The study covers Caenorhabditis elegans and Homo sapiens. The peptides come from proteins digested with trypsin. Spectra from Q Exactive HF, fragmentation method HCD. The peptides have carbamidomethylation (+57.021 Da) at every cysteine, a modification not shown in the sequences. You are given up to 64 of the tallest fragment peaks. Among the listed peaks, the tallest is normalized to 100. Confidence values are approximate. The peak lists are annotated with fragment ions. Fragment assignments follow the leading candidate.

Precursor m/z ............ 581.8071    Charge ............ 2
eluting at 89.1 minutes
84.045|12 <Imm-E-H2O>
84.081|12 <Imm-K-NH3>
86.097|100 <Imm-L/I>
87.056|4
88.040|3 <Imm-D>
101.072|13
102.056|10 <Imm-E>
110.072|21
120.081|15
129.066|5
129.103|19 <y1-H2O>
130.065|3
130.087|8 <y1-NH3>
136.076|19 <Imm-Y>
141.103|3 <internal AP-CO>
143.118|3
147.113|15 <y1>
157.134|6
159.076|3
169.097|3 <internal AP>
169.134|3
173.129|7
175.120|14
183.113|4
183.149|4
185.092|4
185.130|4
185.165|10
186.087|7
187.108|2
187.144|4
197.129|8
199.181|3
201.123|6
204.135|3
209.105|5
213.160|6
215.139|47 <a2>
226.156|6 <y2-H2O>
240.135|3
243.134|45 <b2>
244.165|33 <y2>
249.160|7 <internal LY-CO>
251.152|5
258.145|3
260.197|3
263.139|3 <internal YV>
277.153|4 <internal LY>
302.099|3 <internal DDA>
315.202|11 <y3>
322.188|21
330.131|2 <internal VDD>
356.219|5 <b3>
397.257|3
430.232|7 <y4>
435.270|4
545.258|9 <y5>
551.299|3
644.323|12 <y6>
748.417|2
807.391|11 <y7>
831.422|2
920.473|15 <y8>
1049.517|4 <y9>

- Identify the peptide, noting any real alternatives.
  - IELYVDDAPK, 99%